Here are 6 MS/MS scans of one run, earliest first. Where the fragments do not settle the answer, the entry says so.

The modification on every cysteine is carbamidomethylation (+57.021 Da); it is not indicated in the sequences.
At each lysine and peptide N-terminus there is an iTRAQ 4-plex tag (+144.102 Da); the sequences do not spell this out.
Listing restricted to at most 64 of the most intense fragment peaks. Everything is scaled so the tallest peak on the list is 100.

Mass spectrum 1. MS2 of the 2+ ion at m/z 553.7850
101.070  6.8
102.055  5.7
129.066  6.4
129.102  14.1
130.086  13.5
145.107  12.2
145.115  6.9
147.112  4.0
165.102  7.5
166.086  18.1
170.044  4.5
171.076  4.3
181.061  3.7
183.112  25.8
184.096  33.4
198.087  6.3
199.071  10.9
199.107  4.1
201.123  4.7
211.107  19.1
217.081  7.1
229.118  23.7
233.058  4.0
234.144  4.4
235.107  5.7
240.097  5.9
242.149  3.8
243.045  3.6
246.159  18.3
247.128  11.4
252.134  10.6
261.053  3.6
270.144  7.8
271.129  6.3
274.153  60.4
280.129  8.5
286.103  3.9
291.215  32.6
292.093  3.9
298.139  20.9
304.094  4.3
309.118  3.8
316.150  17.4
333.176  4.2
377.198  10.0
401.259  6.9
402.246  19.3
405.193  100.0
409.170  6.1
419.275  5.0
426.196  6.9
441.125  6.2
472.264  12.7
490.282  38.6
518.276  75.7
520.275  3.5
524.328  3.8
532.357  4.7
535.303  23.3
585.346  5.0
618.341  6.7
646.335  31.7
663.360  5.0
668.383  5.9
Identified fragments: no ion series assigned
First choice: no reliable match

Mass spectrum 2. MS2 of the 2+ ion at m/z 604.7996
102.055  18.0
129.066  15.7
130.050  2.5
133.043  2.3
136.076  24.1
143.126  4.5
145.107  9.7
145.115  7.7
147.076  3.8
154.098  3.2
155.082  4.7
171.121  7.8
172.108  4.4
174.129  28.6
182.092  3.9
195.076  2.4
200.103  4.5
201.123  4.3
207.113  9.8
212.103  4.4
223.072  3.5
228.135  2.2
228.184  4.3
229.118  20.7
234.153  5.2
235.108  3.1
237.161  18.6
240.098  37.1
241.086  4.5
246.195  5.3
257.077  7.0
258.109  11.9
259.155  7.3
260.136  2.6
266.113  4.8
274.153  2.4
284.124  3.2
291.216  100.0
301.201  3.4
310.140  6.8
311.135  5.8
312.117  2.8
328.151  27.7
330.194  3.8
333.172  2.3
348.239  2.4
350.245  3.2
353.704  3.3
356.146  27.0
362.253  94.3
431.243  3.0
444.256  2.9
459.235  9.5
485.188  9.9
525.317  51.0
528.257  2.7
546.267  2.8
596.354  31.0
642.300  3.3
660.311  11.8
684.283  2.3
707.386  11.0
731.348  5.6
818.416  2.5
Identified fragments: no ion series assigned
First choice: unassigned

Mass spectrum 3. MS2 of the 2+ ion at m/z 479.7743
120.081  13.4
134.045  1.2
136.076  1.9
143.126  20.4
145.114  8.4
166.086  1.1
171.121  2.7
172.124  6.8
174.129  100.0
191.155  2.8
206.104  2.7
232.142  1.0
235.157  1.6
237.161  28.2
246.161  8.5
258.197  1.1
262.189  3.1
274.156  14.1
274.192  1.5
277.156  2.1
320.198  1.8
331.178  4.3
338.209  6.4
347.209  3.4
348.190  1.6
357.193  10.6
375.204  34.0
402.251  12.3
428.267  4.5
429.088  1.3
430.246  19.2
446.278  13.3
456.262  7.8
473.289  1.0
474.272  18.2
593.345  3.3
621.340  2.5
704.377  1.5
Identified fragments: no ion series assigned
First choice: unassigned

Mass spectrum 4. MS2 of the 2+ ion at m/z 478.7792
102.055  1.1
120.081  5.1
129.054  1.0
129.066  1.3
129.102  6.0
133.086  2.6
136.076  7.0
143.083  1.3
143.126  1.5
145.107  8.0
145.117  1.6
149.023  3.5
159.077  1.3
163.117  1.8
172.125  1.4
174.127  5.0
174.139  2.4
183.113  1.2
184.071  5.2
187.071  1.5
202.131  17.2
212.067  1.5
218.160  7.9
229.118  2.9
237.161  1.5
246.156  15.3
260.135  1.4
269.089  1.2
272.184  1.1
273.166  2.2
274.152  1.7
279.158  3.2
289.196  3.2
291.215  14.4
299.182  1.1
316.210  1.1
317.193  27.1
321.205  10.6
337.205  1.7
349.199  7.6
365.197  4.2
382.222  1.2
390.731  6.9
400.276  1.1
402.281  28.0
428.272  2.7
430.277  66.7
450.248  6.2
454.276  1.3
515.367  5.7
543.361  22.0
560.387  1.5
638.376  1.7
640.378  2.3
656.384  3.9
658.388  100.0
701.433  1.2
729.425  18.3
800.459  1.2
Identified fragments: no ion series assigned
First choice: unknown

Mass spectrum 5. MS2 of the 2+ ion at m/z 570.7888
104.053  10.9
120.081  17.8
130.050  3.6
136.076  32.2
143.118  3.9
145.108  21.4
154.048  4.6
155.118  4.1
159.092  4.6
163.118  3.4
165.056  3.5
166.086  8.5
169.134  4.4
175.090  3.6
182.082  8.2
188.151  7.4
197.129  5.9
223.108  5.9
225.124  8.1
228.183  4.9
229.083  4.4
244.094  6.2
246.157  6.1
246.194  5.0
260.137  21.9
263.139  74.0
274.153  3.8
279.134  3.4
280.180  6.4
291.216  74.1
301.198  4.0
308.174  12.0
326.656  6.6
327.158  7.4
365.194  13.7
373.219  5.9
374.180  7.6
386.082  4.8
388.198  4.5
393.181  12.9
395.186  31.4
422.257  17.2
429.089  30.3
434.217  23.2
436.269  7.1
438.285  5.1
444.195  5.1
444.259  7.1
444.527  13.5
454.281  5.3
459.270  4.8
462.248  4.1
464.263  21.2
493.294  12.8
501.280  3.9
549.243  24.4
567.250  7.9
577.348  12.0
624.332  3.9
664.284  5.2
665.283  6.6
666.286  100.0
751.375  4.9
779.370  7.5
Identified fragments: no ion series assigned
First choice: not identified

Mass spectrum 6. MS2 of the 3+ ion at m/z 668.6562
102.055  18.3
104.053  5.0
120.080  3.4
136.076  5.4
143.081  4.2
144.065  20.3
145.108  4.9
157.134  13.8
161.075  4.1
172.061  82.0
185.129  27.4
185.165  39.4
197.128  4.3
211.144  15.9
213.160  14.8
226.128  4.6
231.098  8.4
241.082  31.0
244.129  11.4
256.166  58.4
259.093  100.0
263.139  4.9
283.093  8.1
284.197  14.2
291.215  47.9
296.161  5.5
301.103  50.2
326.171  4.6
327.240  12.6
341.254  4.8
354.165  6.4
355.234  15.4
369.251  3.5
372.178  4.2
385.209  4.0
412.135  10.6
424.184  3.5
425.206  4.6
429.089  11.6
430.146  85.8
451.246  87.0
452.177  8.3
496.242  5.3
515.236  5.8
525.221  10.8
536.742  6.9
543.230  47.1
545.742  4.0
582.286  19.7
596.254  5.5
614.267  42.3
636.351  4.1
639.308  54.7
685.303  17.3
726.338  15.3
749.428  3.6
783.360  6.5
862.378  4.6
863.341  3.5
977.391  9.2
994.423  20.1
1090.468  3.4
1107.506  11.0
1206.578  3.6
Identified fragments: no ion series assigned
First choice: unknown

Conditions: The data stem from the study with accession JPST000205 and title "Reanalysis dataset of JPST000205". The material is from Homo sapiens. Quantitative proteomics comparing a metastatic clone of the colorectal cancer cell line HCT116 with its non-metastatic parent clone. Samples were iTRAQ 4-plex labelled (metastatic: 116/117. iTRAQ 4-plex labelled peptides from HCT116 clones, SCX fractionation, reversed-phase LC-MS/MS on LTQ Orbitrap Velos with HCD (and CID) fragmentation. The protein sample was treated with trypsin for digestion. Spectra were acquired on LTQ Orbitrap Velos.